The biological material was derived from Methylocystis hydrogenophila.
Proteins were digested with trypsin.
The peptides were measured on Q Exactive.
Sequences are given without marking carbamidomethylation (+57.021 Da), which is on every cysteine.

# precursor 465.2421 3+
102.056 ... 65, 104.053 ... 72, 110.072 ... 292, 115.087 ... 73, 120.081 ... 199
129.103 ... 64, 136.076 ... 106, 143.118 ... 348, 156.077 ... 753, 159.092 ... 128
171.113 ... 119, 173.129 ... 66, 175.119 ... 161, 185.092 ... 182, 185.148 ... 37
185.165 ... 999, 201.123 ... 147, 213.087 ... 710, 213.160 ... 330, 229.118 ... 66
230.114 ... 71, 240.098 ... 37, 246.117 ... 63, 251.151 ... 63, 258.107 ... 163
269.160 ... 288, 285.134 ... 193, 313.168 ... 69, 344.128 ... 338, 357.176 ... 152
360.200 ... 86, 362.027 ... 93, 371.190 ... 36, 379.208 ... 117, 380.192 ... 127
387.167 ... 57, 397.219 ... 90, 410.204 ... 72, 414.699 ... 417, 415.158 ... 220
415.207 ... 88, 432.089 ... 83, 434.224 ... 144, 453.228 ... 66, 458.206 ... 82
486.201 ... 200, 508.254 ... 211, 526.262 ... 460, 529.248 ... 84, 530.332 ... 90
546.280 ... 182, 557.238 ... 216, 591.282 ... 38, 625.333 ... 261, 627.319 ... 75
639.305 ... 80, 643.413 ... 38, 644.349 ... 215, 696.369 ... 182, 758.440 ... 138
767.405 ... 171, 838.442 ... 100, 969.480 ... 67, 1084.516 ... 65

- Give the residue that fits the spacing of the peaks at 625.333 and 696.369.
  Measured gap 71.036 versus residue mass 71.037: a match to alanine (A).

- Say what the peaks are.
  - y1, 156.077
- y2, 269.160
- y3, 397.219
- y4, 526.262
- y5, 625.333
- y5 2+, 313.168
- y6, 696.369
- y7, 767.405
- y8, 838.442
- y9, 969.480
- y10, 1084.516
- y11 2+, 591.282
- b2, 213.160
- b6, 627.319
- y2-H2O, 251.151
- y3-H2O, 379.208
- y3-NH3, 380.192
- y4-H2O, 508.254
- a2, 185.165
- internal-AV-CO, 143.118
- internal-AV, 171.113
- internal-PD-CO, 185.092
- internal-VE-CO, 201.123
- internal-PD, 213.087
- internal-VE, 229.118
- internal-EQ-CO, 230.114
- internal-EQ-H2O, 240.098
- internal-EQ, 258.107
- internal-PDM, 344.128
- internal-VEQ, 357.176
- internal-EQI, 371.190
- internal-PDMAA, 486.201
- internal-PDMAAA, 557.238
- immonium E, 102.056
- immonium M, 104.053
- immonium H, 110.072

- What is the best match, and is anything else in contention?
  LVPDMAAAVEQIH
Confidence in the match: 99%

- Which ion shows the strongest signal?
  m/z 185.165 is assigned as a2, that is, the first 2 residues (LV), charge 1+, minus CO.

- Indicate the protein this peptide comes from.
  PepSY domain-containing protein (EHO51_07755, A0A3G8M5F9, Methylocystis rosea), residues 74 to 86.

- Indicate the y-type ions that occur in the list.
  y1, y2, y3, y4, y5, y6, y7, y8, y9, y10 and y11.